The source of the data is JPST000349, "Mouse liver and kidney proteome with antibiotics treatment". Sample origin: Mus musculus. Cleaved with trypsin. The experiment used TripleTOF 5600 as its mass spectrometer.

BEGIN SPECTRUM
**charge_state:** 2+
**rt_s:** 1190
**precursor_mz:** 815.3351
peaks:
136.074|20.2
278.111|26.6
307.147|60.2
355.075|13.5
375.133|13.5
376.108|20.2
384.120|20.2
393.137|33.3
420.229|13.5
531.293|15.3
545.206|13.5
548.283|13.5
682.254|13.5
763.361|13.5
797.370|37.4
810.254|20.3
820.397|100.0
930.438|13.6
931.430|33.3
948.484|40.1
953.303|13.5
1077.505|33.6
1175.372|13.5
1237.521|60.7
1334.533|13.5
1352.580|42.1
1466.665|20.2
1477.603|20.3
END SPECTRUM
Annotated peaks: 307.147 [y(2)]; 420.229 [y(3)]; 548.283 [y(4)]; 820.397 [y(7)]; 1077.505 [y(9)]; 1237.521 [y(10)]; 1352.580 [y(11)]; 278.111 [b(2)]; 393.137 [b(3)]; 930.438 [y(8)-H2O]; 931.430 [y(8)-NH3]; 1334.533 [y(11)-H2O]; 375.133 [b(3)-H2O]; 376.108 [b(3)-NH3]; 136.074 [immonium Y]
Peptide call: YNDC(cam)EQGSQQLC(cam)K [very strong, 99%]
Mods: carbamidomethylation on C4 and carbamidomethylation on C12 | Formula: C64H100N20O26S2 | Calculated mass: 1628.6559 Da | Cleavages seen: 7 of 12 | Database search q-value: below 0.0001 | From protein: Cubilin (Cubn, Q9JLB4) | Protein positions: 211-223 | Species: Mus musculus | Measured neutral mass: 1628.656 Da